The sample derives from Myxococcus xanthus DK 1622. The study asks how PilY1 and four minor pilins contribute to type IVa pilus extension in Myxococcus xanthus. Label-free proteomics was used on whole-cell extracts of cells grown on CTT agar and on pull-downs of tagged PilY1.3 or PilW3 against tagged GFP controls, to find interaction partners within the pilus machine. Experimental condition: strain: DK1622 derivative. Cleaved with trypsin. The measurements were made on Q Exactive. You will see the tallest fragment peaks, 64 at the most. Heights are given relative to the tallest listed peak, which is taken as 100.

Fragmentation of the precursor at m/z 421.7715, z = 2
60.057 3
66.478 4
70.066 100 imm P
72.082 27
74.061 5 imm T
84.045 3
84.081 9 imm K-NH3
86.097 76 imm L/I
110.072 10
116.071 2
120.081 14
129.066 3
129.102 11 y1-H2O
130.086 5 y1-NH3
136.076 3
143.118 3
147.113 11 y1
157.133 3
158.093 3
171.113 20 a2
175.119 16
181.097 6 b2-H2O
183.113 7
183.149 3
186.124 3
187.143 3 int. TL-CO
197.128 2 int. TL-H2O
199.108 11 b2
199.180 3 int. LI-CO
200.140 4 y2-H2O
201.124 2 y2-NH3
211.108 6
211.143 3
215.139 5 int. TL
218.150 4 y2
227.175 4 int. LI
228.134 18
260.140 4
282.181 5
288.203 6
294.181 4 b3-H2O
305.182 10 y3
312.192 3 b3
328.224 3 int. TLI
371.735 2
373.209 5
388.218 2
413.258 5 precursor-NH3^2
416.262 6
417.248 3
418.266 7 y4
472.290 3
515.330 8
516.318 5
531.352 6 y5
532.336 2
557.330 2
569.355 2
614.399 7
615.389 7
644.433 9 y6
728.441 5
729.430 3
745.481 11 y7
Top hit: PTLILSAK
Confidence: confident
Calculated mass: 841.5273 Da
Precursor error: +1.4 ppm
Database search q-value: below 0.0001
Neutral mass: 841.528 Da